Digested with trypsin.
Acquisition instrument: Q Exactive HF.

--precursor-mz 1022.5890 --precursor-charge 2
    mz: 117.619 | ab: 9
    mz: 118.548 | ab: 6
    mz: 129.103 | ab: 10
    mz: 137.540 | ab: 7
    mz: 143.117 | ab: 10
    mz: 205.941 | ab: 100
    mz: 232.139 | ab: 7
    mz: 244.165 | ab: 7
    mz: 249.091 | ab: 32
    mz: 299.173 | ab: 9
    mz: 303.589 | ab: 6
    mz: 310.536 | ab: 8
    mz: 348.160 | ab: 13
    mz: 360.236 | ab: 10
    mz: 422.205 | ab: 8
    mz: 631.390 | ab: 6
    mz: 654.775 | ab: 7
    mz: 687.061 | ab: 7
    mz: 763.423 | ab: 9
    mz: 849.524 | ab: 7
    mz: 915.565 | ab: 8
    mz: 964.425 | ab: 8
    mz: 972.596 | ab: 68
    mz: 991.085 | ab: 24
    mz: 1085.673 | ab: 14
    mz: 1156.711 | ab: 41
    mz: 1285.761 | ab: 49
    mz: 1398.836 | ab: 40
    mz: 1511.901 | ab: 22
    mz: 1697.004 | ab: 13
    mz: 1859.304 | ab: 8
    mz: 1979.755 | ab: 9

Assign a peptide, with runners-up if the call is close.
M(+15.99)TVGQLIEAIGGKVASLKGR (very high, 99%)

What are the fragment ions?
232.14 y_2 +GR, 360.24 y_3 +K, 631.39 y_6 +ASL, 915.57 y_9 +GKV, 972.60 y_10 +G, 1085.67 y_11 +I, 1156.71 y_12 +A, 1285.76 y_13 +E, 1398.84 y_14 +I, 1511.90 y_15 +L, 1697.00 y_17 +GQ, 249.09 b_2 +M(+15.99)T, 348.16 b_3 +V, 299.17 int. GQL